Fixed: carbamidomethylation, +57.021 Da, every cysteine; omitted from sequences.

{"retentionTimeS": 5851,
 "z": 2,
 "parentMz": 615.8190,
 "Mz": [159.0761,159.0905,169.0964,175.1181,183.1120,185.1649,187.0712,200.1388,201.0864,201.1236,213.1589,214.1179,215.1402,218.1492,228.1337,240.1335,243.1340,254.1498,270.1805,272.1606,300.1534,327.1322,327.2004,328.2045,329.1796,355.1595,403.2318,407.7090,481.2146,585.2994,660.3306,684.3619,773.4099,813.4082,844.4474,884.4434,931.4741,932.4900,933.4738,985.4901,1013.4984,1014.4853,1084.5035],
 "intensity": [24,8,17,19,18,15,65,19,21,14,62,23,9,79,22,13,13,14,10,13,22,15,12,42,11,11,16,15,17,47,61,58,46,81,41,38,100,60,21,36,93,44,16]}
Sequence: GELSAIQEVER
Chance of being right: 99%
Next best: none close
PTMs: none; Formula: C51H87N15O20; Mass error: -1.4 ppm; Share of listed intensity explained: 29%; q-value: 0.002; Organism: Pseudomonas aeruginosa; Observed mass: 1229.623 Da; Order not fixed by the main ion series: G1-E2, Q7-E8, V9-E10
Annotation: a2+ 159.0761, y1+ 175.1181, b2+ 187.0712, a3+ 272.1606, b3+ 300.1534, y3+ 403.2318, y5+ 660.3306, y6+ 773.4099, y7+ 844.4474, y8+ 931.4741

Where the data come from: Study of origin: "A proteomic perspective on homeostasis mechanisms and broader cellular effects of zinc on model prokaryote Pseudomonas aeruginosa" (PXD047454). Organism: Pseudomonas aeruginosa PAO1. Sample details: material: cells; medium: M9 minimal medium; time: 16 h (mid-log phase). Protease for the digest: trypsin. The measurements were made on Q Exactive.